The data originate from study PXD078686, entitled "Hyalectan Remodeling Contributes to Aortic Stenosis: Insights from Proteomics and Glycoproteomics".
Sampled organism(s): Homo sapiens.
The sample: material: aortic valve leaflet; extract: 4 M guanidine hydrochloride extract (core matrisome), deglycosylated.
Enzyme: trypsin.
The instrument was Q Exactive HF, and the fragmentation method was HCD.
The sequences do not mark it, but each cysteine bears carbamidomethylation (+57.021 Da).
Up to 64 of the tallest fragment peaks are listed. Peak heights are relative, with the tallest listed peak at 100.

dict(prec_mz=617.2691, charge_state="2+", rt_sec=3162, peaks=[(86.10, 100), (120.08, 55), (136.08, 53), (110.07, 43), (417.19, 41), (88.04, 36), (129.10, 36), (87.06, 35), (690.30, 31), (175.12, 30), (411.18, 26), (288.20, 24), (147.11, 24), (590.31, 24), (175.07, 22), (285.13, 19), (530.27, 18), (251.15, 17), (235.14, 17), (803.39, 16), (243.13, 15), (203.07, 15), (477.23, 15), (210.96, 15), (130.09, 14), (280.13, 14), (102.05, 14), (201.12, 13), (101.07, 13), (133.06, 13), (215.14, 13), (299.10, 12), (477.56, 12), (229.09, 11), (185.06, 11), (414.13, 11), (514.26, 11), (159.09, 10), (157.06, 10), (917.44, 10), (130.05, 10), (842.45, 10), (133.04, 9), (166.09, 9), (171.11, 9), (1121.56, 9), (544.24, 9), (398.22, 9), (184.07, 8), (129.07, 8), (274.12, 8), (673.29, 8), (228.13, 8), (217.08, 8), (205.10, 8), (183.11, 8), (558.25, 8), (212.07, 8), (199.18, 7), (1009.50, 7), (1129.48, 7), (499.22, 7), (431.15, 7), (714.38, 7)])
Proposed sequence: DSNNLCLHFN (firm, 99%)
Modifications: only the fixed ones | Formula: C51H76N16O18S | Theoretical neutral mass: 1232.5244 Da | Share of listed intensity explained: 55% | Bond coverage: 8 of 9 | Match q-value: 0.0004 | Taxon: Homo sapiens | Neutral mass: 1232.524 Da | Residues the ladder does not order: D1-S2
Identified fragments: L/I immonium 86.10, N immonium 87.06, a1 88.04, H immonium 110.07, F immonium 120.08, C(cam) immonium 133.04, y1 133.06, a2 175.07, b2-H2O 185.06, b2 203.07, int NL 228.13, int NN 229.09, int LH 251.15, int LC 274.12, y2 280.13, int HF 285.13, b3-H2O 299.10, int LHF 398.22, int CLH 411.18, b4-NH3 414.13, y3 417.19, b4 431.15, y4 530.27, b5 544.24, int CLHF 558.25, y5 690.30, y6 803.39, y7 917.44